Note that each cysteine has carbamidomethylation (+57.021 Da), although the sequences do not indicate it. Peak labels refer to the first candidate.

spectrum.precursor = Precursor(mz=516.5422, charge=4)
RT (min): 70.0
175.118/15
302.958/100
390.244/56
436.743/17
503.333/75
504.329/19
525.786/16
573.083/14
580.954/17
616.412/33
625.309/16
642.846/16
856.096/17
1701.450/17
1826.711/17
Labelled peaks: 503.333 = y_4, 390.244 = y_3, 616.412 = y_5, 525.786 = b_9++, 642.846 = b_11++, 175.118 = y_1
Peptide call: KGYGRFLIDFSYLLSKR (confidence 90%)
Modified residues: none; Molecular formula: C98H151N25O24; Theoretical neutral mass: 2062.1364 Da; Precursor mass error: +1.6 ppm; Intensity explained: 47%; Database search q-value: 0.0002; From protein: Histone acetyltransferase KAT6A (KAT6A, Q92794); Protein's organism: Homo sapiens

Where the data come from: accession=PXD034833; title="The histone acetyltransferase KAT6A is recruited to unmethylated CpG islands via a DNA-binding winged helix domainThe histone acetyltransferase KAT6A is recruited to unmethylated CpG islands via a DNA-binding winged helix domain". Sample from Homo sapiens. Conditions of this sample: strain: HEK293; material: cells; extract: FLAG immunoprecipitation. Digested with trypsin. Acquisition details: instrument Q Exactive HF, fragmentation HCD.